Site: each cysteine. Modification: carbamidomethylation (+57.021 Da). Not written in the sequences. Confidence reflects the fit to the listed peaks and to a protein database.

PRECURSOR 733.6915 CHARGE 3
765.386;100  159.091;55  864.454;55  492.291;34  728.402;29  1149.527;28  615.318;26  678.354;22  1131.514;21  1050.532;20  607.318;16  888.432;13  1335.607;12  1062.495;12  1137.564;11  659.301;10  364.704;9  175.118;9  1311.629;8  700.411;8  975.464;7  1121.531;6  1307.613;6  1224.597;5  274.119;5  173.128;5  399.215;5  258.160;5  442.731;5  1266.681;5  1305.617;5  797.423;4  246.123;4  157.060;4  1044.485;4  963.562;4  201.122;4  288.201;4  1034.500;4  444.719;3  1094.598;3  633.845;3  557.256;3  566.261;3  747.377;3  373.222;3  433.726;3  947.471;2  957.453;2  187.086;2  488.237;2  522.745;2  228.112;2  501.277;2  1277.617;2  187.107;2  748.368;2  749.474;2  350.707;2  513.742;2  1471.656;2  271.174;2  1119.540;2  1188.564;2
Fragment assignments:
imm W	159.091
int(LS-CO)	173.128
y1	175.118
int(VS)	187.107
int(LS)	201.122
int(LC-CO)	246.123
y2-NH3	271.174
int(LC)	274.119
y2	288.201
b7²⁺	364.704
b8²⁺	444.719
b9²⁺	488.237
y4	492.291
b5	501.277
b10-H2O²⁺	522.745
b11-H2O²⁺	566.261
y5	607.318
b6	615.318
b12-H2O²⁺	659.301
y6	678.354
a7	700.411
b7	728.402
y7-H2O	747.377
y7-H2O+i	748.368
y7	765.386
y8	864.454
b8	888.432
a9	947.471
b9-H2O	957.453
b9	975.464
a10	1034.500
b10-H2O	1044.485
y9	1050.532
b10	1062.495
a11	1121.531
b11-H2O	1131.514
y10	1137.564
b11	1149.527
y11	1224.597
a12	1307.613
y12	1311.629
b12	1335.607
y13	1471.656
Suggested sequence: RLSGSNLCSSSWVSADGFLR [firm]
Modifications: only the fixed ones; Molecular formula: C93H147N29O31S; Precursor error: -0.5 ppm; Explained intensity: 90%; Bonds covered: 14 of 19; Protein: Pre-mRNA-processing factor 40 homolog A (Prpf40a, Q9R1C7); Species: Mus musculus; Observed mass: 2198.053 Da

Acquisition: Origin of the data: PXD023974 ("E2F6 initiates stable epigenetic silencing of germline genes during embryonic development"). Species of origin: Mus musculus. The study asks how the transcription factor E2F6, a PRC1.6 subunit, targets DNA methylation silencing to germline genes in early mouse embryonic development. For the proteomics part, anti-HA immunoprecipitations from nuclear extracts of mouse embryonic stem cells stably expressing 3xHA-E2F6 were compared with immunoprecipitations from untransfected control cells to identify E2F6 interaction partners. The sample: strain: E14TG2a embryonic stem cells; material: nuclear extract; genotype: 3xHA-E2F6 expressing; treatment: anti-HA immunoprecipitation. Spectra from Q Exactive Plus.